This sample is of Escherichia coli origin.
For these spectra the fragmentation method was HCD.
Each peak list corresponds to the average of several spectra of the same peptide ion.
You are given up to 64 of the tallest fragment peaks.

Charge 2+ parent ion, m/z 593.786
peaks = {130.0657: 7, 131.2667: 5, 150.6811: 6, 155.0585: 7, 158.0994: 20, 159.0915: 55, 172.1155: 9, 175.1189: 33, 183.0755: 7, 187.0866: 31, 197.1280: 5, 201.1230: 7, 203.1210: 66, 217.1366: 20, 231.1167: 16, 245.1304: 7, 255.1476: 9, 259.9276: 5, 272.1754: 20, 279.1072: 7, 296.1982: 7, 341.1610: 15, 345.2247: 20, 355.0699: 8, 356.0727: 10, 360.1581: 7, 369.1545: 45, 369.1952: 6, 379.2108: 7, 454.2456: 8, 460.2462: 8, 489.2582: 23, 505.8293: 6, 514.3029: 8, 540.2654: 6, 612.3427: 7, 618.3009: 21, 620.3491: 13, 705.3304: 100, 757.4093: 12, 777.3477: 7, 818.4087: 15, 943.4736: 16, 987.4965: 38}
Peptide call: Q[-17.0265]AWISEWQR [high, 99%]
PTMs: cyclisation to pyroglutamate on Q1 | Formula: C55H75N15O15 | Calculated mass: 1185.5567 Da | Bonds covered: 6 of 8 | Protein match: Thiamine-binding periplasmic protein (thiB, P31550) | Position in protein: 315-323 | Taxon: Escherichia coli
Peak identities:
  159.0915 W immonium
  175.1189 y1
  183.0755 b2
  201.1230 int IS
  341.1610 a3
  369.1545 b3
  489.2582 y3
  618.3009 y4
  705.3304 y5
  818.4087 y6